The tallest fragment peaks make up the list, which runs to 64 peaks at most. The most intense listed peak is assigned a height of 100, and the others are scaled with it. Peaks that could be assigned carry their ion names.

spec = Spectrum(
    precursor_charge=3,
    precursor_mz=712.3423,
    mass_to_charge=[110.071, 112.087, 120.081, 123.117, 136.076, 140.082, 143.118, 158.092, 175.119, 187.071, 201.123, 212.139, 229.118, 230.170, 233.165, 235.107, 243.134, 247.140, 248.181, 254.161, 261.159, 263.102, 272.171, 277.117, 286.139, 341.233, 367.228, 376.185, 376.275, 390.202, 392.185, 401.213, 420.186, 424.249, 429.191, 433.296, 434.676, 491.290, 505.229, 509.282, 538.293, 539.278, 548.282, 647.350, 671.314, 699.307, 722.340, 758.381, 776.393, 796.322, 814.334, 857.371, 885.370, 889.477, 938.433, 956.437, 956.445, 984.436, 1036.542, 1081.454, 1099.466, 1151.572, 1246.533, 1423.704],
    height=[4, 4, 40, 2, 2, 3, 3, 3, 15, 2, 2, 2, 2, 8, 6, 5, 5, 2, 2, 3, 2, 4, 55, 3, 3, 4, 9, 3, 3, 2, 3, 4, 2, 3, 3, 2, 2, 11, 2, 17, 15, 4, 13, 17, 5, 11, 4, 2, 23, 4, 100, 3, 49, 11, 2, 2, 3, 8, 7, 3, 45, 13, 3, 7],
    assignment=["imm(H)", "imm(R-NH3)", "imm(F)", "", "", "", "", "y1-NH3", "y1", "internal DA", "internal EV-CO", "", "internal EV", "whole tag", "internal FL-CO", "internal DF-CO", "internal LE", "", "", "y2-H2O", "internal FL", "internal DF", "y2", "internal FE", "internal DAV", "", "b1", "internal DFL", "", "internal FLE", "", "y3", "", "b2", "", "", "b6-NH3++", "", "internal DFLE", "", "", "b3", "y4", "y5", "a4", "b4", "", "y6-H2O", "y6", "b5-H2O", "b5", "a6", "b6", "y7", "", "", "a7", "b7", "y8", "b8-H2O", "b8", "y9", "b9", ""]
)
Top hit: (+229.16)-HGN(+0.98)C(+57.02)DAVDFLEVFEPR
Assignment confidence: 0.99
Modifications: a TMT 6/10/11-plex tag on the N-terminus, deamidation on N3 and carbamidomethylation on C4 | Formula: C91[13C]4H140N23[15N]O30S | Mass error: +2.7 ppm | Source protein: CUB domain-containing protein (NEMVEDRAFT_v1g35437, A7S3E4) | Residues: 56-71 | Protein's organism: Nematostella vectensis

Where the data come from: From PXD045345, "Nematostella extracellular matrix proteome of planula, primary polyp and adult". The sample analysed here came from Nematostella vectensis. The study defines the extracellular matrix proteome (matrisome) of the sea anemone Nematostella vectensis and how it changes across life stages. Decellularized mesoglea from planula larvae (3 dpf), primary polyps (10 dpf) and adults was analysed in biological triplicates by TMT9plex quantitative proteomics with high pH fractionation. Digest: trypsin. Which instrument? Q Exactive.